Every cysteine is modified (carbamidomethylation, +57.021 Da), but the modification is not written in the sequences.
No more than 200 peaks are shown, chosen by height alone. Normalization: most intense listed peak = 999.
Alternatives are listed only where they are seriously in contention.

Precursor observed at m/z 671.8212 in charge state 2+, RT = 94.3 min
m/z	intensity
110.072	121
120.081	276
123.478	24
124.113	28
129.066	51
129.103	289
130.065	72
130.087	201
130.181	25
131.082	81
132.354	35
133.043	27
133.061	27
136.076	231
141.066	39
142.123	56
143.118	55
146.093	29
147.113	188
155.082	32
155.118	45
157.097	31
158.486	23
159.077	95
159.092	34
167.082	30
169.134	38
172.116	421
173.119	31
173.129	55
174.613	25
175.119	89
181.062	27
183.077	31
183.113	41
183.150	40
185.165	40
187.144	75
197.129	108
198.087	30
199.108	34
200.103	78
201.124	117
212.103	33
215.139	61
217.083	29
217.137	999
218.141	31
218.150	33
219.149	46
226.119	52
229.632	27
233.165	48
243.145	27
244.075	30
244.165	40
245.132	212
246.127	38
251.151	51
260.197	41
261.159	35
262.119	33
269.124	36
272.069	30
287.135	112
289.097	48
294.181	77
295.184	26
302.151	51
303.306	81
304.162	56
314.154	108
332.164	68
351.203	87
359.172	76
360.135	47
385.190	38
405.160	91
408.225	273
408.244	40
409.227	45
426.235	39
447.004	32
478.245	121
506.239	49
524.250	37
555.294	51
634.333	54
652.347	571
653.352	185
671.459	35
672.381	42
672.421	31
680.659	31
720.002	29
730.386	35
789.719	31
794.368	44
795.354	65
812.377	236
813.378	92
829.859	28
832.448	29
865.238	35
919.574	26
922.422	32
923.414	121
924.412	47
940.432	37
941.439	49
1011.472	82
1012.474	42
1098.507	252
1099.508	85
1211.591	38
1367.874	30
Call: MLSAQCPFGGFK (99%)
PTMs: only the fixed ones | Molecular formula: C60H91N15O16S2 | Cleavages seen: 11 of 11 | Protein: Aldehyde dehydrogenase 1A1 (Aldh1a1, P24549) | Specificity: one end was not made by the enzyme | Order not fixed by the main ion series: none
Peak labels:
  217.137 a(2)
  652.347 y(6)
  129.103 y(1)-H2O
  120.081 immonium F
  408.225 y(4)
  1098.507 y(10)
  812.377 y(7)
  245.132 b(2)
  130.087 y(1)-NH3
  147.113 y(1)
  653.352 y(6) M+1
  923.414 y(8)-NH3
  201.124 internal LS
  287.135 internal SAQ
  314.154 b(3)-H2O
  159.077 internal SA
  813.378 y(7) M+1
  405.160 internal CPF
  351.203 y(3)
  1099.508 y(10) M+1
  1011.472 y(9)
  131.082 internal SA-CO
  200.103 internal AQ
  294.181 y(2)
  359.172 internal PFGG
  332.164 b(3)
  795.354 y(7)-NH3
  173.129 internal LS-CO
  302.151 internal PFG
  555.294 y(5)
  506.239 y(9) 2+
  289.097 internal QC
  360.135 internal AQC
  924.412 y(8)-NH3 M+1
  409.227 y(4) M+1
  1012.474 y(9) M+1
  183.113 internal LS-H2O
  141.066 internal SA-H2O
  385.190 b(4)-H2O
  1211.591 y(11)
  940.432 y(8)
  269.124 internal SAQ-H2O
  262.119 internal FGG
  218.141 a(2) M+1
  133.043 immonium C(cam)
  295.184 y(2) M+1

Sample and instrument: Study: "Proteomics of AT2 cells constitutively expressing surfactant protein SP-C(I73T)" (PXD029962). Organism(s): Mus musculus. Sample conditions: strain: C57BL/6J; material: isolated lung alveolar type 2 cells; genotype: wild type (WT/CreERT). For digestion, trypsin was used. Fragmentation was carried out by HCD, with Q Exactive HF as the instrument.